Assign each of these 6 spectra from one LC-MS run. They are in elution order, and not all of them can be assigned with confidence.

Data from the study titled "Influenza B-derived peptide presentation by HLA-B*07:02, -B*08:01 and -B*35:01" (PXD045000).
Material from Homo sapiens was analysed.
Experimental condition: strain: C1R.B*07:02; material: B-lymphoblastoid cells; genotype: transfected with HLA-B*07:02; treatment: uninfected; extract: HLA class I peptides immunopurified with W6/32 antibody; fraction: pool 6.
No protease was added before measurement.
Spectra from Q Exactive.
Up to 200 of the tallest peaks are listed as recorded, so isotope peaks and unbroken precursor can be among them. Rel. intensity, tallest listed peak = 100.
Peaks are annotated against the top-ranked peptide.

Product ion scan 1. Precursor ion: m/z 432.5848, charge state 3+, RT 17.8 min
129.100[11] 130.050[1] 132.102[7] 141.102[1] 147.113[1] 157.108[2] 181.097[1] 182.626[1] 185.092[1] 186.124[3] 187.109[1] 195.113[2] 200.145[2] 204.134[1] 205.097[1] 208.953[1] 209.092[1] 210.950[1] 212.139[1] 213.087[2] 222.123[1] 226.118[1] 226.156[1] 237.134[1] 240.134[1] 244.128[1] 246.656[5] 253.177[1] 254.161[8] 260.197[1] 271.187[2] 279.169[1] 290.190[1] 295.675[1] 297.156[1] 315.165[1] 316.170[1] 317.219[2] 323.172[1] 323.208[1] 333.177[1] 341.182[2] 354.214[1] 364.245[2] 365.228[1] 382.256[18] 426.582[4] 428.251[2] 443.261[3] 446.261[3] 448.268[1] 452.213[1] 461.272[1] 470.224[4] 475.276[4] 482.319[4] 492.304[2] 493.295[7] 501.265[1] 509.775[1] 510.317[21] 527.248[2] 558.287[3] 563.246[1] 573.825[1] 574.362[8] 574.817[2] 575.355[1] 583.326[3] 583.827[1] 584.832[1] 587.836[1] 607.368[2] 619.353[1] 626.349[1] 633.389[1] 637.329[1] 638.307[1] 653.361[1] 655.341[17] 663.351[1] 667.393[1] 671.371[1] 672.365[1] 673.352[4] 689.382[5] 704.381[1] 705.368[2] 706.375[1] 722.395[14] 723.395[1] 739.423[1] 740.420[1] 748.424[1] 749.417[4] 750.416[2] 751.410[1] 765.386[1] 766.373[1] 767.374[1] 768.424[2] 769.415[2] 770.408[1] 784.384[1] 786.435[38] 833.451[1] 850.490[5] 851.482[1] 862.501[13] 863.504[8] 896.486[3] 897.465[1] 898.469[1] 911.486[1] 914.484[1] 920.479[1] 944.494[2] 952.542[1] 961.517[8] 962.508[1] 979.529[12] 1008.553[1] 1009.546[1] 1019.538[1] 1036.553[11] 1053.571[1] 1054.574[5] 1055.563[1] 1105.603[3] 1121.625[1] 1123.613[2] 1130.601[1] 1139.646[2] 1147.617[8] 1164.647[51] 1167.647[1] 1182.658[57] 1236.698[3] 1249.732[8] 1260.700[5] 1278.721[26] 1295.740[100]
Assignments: 1295.740 [parent] | 1164.647 [b10] | 786.435 [y7] | 510.317 [b4] | 382.256 [b3] | 655.341 [internal PDKEGK] | 722.395 [b6] | 979.529 [b8] | 1036.553 [b9] | 254.161 [b2] | 1147.617 [b10-NH3] | 961.517 [b8-H2O] | 132.102 [y1] | 246.656 [b4-H2O²⁺] | 850.490 [b7] | 689.382 [y6] | 482.319 [a4] | 426.582 [parent-H2O³⁺] | 470.224 [internal PDKE] | 186.124 [internal GK] | 446.261 [y4] | 443.261 [internal KEGK] | 896.486 [y8-H2O] | 317.219 [y3] | 1139.646 [y10] | 607.368 [b5] | 341.182 [internal PDK] | 428.251 [y4-H2O] | 705.368 [b6-NH3] | 213.087 [internal PD] | 364.245 [b3-H2O] | 768.424 [y7-H2O] | 492.304 [b4-H2O] | 527.248 [internal PDKEG] | 769.415 [y7-NH3] | 315.165 [internal KEG] | 573.825 [b10-H2O²⁺] | 365.228 [b3-NH3] | 1121.625 [y10-H2O] | 897.465 [y8-NH3] | 354.214 [internal PKQ] | 509.775 [b9-H2O²⁺] | 260.197 [y2] | 297.156 [internal KEG-H2O] | 226.156 [internal PK] | 279.169 [y5-NH3²⁺] | 1008.553 [a9] | 237.134 [b2-NH3] | 704.381 [b6-H2O] | 962.508 [b8-NH3] | 185.092 [internal PD-CO] | 226.118 [internal QP] | 671.371 [y6-H2O] | 244.128 [internal DK] | 182.626 [b3-H2O²⁺] | 706.375 [b6-NH3 13C] | 898.469 [y8-NH3 13C] | 295.675 [b5-NH3²⁺] | 316.170 [internal KEG 13C] | 723.395 [b6 13C]
Likeliest peptide: RPKQPDKEGKL (confidence 99%)
Modified residues: none | Precursor mass error: -2.4 ppm | Intensity explained: 64% | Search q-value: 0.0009 | Precursor neutral mass: 1294.733 Da | Order taken from the database: none

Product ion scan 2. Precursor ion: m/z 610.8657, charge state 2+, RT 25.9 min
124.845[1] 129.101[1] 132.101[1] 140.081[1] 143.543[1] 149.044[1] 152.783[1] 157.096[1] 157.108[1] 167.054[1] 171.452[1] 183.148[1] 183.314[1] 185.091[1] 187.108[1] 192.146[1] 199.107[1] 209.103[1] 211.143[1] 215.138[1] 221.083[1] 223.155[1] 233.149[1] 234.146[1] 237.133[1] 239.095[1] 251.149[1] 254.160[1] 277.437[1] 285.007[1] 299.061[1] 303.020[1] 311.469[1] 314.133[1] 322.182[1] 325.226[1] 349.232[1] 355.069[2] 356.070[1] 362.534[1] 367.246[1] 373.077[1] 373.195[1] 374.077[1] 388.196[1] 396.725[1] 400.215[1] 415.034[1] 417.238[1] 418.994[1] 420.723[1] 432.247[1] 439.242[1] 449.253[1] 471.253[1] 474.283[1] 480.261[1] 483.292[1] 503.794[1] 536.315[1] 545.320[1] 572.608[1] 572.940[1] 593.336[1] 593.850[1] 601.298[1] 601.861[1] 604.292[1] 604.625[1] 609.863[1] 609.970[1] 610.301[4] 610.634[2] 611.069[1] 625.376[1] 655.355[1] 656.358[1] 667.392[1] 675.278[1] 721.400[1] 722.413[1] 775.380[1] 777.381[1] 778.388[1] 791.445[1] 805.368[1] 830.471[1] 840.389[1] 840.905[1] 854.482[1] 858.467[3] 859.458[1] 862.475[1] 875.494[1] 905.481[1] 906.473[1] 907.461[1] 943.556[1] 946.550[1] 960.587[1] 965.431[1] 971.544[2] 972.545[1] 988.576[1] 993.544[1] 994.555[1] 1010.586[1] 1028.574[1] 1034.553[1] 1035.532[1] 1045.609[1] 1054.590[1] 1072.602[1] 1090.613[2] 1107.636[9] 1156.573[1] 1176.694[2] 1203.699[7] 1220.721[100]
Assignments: 1220.721 [parent] | 1107.636 [y10] | 858.467 [b8-NH3] | 1090.613 [y10-NH3] | 971.544 [b9-NH3] | 1072.602 [b10-NH3] | 601.861 [parent-H2O²⁺] | 854.482 [y8] | 1010.586 [y9] | 960.587 [a9] | 875.494 [b8] | 988.576 [b9] | 545.320 [b10²⁺] | 367.246 [b3] | 536.315 [y5-H2O] | 233.149 [y2] | 721.400 [b7-NH3] | 993.544 [y9-NH3] | 667.392 [b6] | 215.138 [y2-H2O] | 483.292 [y4] | 349.232 [b3-H2O] | 183.148 [a2] | 132.101 [y1] | 972.545 [b9-NH3 13C] | 211.143 [b2] | 994.555 [y9-NH3 13C]
Likeliest peptide: LPRGSRAHITL (confidence 60%)
Precursor neutral mass: 1219.717 Da

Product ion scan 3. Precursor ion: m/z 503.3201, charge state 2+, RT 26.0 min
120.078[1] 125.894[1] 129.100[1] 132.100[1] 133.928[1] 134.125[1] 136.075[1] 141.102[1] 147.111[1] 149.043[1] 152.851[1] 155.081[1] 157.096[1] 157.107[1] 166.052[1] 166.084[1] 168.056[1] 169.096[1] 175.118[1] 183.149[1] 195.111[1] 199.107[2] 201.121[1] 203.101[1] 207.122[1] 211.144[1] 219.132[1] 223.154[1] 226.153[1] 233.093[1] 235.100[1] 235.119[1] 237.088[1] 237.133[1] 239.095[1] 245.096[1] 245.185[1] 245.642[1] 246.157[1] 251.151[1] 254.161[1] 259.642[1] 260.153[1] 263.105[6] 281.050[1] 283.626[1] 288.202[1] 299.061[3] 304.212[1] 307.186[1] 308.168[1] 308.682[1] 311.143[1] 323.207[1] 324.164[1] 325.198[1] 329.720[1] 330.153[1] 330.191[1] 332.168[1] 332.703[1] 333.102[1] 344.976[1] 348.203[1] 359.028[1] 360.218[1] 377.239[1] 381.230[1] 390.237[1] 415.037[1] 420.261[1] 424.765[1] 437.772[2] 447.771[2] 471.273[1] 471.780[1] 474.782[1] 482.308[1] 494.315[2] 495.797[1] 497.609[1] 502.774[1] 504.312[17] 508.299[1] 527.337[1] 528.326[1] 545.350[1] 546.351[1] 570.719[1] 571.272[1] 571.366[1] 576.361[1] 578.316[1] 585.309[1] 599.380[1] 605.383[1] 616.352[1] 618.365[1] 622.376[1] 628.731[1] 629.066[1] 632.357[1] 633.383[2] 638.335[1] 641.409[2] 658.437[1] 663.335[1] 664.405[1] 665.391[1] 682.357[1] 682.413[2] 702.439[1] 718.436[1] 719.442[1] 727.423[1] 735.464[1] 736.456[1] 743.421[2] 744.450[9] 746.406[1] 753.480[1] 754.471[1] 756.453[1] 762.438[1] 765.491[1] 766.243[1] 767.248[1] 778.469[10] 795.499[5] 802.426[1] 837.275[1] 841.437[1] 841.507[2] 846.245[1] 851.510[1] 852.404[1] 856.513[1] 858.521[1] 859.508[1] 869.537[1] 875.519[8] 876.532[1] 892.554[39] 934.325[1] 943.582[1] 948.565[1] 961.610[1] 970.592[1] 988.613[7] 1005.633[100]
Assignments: 1005.633 [parent] | 892.554 [y7] | 778.469 [y6-NH3] | 875.519 [y7-NH3] | 795.499 [y6] | 494.315 [parent-H2O²⁺] | 641.409 [y5-NH3] | 437.772 [b7²⁺] | 528.326 [y4-NH3] | 718.436 [b6] | 348.203 [b3] | 856.513 [b7-H2O] | 183.149 [a2] | 211.144 [b2] | 545.350 [y4] | 658.437 [y5] | 330.191 [b3-H2O] | 288.202 [y2] | 527.337 [y4-H2O] | 132.100 [y1] | 508.299 [internal HLTR] | 329.720 [y5²⁺] | 719.442 [b6 13C] | 546.351 [y4 13C]
Likeliest peptide: LPHLTRRL (confidence 90%)
Modified residues: none | Precursor mass error: +1.3 ppm | Intensity explained: 65% | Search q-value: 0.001 | Precursor neutral mass: 1004.626 Da | Order taken from the database: T5-R6
Another precursor seems to contribute: APRPPPKPM(+15.99), 2+, precursor 503.78. Ions: 166.052 [y1] | 169.096 [b2] | 263.105 [y2] | 325.198 [b3] | 585.309 [y5] | 616.352 [b6] | 682.357 [y6] | 744.450 [b7] | 841.507 [b8]

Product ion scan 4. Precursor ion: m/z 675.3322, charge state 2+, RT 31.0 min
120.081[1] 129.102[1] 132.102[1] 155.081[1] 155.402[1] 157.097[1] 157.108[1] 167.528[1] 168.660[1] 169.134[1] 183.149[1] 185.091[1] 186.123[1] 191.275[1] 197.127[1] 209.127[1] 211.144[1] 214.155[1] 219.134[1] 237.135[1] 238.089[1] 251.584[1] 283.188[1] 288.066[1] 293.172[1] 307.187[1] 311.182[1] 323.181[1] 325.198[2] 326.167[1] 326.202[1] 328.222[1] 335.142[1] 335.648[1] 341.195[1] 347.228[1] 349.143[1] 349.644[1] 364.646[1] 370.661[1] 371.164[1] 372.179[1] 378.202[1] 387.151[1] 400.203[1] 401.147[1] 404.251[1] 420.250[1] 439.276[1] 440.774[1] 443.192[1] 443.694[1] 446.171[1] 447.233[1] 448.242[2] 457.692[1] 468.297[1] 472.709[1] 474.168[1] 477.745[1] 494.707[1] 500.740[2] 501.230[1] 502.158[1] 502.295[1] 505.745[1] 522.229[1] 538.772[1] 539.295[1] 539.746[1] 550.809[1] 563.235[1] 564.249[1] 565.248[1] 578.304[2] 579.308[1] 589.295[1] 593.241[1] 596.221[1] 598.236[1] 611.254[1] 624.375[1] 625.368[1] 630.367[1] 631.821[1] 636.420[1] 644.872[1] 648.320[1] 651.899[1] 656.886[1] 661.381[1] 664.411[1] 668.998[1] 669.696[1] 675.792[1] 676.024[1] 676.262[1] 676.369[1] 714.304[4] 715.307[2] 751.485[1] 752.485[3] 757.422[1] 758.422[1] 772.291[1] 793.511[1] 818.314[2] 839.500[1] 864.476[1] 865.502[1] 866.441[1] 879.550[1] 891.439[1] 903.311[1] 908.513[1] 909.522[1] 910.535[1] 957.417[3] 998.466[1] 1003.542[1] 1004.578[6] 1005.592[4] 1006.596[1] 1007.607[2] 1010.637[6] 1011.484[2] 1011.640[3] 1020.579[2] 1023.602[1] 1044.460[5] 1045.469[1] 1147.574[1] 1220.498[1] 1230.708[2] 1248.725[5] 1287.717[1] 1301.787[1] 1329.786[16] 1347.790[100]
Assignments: 1147.574 [y10-H2O] | 757.422 [y7] | 593.241 [b5] | 631.821 [y11²⁺] | 219.134 [y2] | 347.228 [y3] | 404.251 [y4] | 132.102 [y1] | 120.081 [Imm-F] | 446.171 [b4] | 157.097 [a2] | 565.248 [a5] | 185.091 [b2] | 758.422 [y7 13C]
Likeliest peptide: SPM(+15.99)NFPQQGKSL (confidence 60%)
Precursor neutral mass: 1348.650 Da

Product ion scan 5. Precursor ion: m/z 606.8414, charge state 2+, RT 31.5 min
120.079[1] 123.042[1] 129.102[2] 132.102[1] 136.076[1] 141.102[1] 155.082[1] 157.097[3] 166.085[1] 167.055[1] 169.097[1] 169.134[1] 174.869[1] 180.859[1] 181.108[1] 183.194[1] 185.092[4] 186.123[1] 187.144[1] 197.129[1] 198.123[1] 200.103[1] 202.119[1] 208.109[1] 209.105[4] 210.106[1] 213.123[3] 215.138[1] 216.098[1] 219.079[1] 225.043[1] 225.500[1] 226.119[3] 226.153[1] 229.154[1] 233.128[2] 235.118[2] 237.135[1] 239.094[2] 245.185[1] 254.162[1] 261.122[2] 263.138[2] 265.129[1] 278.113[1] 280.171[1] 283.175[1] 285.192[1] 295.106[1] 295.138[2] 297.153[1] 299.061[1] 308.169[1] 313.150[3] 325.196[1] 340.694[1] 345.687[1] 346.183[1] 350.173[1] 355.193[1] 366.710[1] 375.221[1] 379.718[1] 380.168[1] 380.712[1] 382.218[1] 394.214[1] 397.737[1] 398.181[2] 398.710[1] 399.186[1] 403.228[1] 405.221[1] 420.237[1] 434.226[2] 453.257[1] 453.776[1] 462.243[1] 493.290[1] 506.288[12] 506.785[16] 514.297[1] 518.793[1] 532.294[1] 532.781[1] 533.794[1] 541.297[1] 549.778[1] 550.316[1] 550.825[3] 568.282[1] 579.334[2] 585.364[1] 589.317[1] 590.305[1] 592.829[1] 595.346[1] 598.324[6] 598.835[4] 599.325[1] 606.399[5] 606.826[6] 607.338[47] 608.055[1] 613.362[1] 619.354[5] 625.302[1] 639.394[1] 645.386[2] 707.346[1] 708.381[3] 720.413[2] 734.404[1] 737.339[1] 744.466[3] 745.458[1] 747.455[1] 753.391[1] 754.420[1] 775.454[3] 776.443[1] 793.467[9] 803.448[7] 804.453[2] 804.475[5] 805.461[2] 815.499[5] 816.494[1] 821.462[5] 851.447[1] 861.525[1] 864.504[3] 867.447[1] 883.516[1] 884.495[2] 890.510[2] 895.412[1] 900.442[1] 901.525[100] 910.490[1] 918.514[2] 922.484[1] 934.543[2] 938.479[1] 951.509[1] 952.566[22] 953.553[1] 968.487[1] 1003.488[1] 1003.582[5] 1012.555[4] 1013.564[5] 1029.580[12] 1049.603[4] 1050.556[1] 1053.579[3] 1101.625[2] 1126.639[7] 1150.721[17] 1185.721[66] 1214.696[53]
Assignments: 952.566 [y9] | 598.324 [parent-NH3²⁺] | 815.499 [y8] | 1049.603 [y10] | 744.466 [y7] | 398.181 [b3] | 934.543 [y9-H2O] | 434.226 [b8²⁺] | 645.386 [y6] | 261.122 [b2] | 233.128 [a2] | 541.297 [b10²⁺] | 136.076 [Imm-Y] | 867.447 [b8] | 753.391 [b7] | 532.781 [b10-NH3²⁺] | 568.282 [b5] | 532.294 [b10-H2O²⁺] | 245.185 [y2] | 968.487 [b9] | 132.102 [y1] | 625.302 [b6] | 380.168 [b3-H2O] | 399.186 [b3 13C]
Likeliest peptide: YPHAVGKNTLL (confidence 90%)
Modified residues: none | Precursor mass error: +1.6 ppm | Intensity explained: 11% | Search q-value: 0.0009 | Precursor neutral mass: 1211.668 Da | Order taken from the database: none
Another precursor seems to contribute: SPQPGKLRSPF, 2+, precursor 607.34. Ions: 166.085 [y1] | 185.092 [b2] | 263.138 [y2] | 313.150 [b3] | 350.173 [y3] | 619.354 [y5] | 747.455 [y6] | 804.475 [y7] | 864.504 [b8] | 901.525 [y8] | 1029.580 [y9] | 1126.639 [y10]

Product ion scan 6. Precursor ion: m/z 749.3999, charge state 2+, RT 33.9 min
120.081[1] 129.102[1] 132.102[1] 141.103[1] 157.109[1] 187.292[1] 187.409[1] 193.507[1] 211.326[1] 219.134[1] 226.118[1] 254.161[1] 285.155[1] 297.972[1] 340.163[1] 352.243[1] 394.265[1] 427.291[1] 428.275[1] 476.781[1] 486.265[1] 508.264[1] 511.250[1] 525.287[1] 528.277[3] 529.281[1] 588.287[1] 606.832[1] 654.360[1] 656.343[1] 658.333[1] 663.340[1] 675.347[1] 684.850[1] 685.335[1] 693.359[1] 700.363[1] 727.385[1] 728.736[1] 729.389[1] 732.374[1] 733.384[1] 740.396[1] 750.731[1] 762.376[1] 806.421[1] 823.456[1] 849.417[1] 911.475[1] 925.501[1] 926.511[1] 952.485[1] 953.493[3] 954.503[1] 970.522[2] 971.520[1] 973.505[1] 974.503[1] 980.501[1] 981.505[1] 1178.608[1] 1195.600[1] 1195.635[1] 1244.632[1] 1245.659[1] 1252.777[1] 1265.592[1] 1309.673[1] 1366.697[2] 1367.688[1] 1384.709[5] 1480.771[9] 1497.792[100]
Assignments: 1497.792 [parent] | 528.277 [y5] | 953.493 [b8-NH3] | 970.522 [b8] | 1366.697 [b12] | 525.287 [b4] | 740.396 [parent-H2O²⁺] | 1309.673 [b11] | 675.347 [y6] | 1195.635 [b10] | 973.505 [y9] | 254.161 [b2] | 806.421 [b7-NH3] | 511.250 [y5-NH3] | 1244.632 [y11] | 823.456 [b7] | 1178.608 [b10-NH3] | 132.102 [y1] | 120.081 [Imm-F] | 508.264 [b4-NH3] | 285.155 [y3-H2O] | 529.281 [y5 13C] | 954.503 [b8-NH3 13C] | 974.503 [y9 13C] | 971.520 [b8 13C]
Likeliest peptide: RPRDQAVFPQNGL (confidence 90%)
Modified residues: none | Precursor mass error: +0.3 ppm | Intensity explained: 83% | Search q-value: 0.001 | Precursor neutral mass: 1496.785 Da | Order taken from the database: R1-P2, R3-D4, Q5-V7, P9-Q10